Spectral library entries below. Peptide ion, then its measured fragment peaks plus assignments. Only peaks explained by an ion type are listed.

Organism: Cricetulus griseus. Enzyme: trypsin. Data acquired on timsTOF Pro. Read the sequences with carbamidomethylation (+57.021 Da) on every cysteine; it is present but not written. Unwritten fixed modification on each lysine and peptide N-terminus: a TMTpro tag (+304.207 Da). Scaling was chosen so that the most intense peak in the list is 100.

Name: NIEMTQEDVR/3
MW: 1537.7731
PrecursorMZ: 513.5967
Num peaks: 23
101.072 11 immonium Q
158.092 50 y1-17
175.120 68 y1
274.186 20 y2
305.216 13 cleaved tag
391.262 19 a1
419.258 100 b1
472.201 4 QEDV internal
474.181 4 TQED internal
500.244 3 y4-18
501.229 7 y4-17
504.349 39 a2
518.261 14 y4
532.340 72 b2
628.298 3 y5-18
629.283 25 y5-17
633.386 10 a3
646.314 19 y5
661.383 54 b3
747.362 54 y6
792.416 3 b4
878.410 7 y7
1007.447 7 y8
How sure: 99%

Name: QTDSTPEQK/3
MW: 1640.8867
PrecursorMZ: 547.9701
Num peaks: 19
305.213 19 cleaved tag
405.275 23 a1
433.274 57 b1
451.322 44 y1
516.307 17 b2-18
534.316 27 b2
562.349 37 y2-17
579.379 46 y2
631.325 11 b3-18
649.346 100 b3
690.413 22 y3-18
691.398 13 y3-17
708.418 67 y3
718.367 29 b4-18
736.381 60 b4
805.472 29 y4
809.432 13 a5
819.419 12 b5-18
837.421 8 b5
How sure: 99%

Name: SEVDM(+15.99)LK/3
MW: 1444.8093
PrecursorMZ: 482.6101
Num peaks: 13
305.216 8 cleaved tag
392.247 35 b1
451.319 51 y1
493.294 31 a2
503.279 11 b2-18
521.288 100 b2
564.404 22 y2
592.362 22 a3
620.355 25 b3
647.440 3 y3-64
717.370 5 b4-18
735.386 51 b4
882.422 4 b5
How sure: 99%